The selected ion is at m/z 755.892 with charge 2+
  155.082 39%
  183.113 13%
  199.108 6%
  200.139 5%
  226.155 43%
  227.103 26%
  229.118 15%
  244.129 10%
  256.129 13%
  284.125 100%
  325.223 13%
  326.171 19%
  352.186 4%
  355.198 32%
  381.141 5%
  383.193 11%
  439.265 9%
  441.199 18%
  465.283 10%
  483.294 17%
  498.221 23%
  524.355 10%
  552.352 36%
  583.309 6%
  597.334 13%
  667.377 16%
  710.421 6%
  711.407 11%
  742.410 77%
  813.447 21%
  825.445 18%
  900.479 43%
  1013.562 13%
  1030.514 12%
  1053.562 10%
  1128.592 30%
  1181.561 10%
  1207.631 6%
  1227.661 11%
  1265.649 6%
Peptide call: GPEVDISAPKVNIDG
Certainty: 99%
PTMs: none | Molecular formula: C65H107N17O24 | Explained intensity: 79% | Cleavages seen: 8 of 14 | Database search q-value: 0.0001 | Protein: AHNAK nucleoprotein (Ahnak, E9Q616) | Organism: Mus musculus | Precursor neutral mass: 1509.769 Da | Residues the ladder does not order: G1-P2, P9-N12, I13-G15
Peak assignments:
  155.082 39% [b2]
  183.113 13% [unknown]
  199.108 6% [int PE-CO]
  200.139 5% [unknown]
  226.155 43% [int PK]
  227.103 26% [int PE]
  229.118 15% [int EV]
  244.129 10% [unknown]
  256.129 13% [a3]
  284.125 100% [b3]
  325.223 13% [int PKV]
  326.171 19% [int PEV]
  352.186 4% [unknown]
  355.198 32% [a4]
  381.141 5% [unknown]
  383.193 11% [b4]
  439.265 9% [int PKVN]
  441.199 18% [int PEVD]
  465.283 10% [unknown]
  483.294 17% [unknown]
  498.221 23% [b5]
  524.355 10% [unknown]
  552.352 36% [int PKVNI]
  583.309 6% [unknown]
  597.334 13% [unknown]
  667.377 16% [int PKVNID]
  710.421 6% [unknown]
  711.407 11% [unknown]
  742.410 77% [y7]
  813.447 21% [y8]
  825.445 18% [unknown]
  900.479 43% [y9]
  1013.562 13% [y10]
  1030.514 12% [unknown]
  1053.562 10% [unknown]
  1128.592 30% [y11]
  1181.561 10% [unknown]
  1207.631 6% [b12]
  1227.661 11% [y12]
  1265.649 6% [unknown]

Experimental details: Undigested sample; no protease applied. Analysis was carried out on Q Exactive.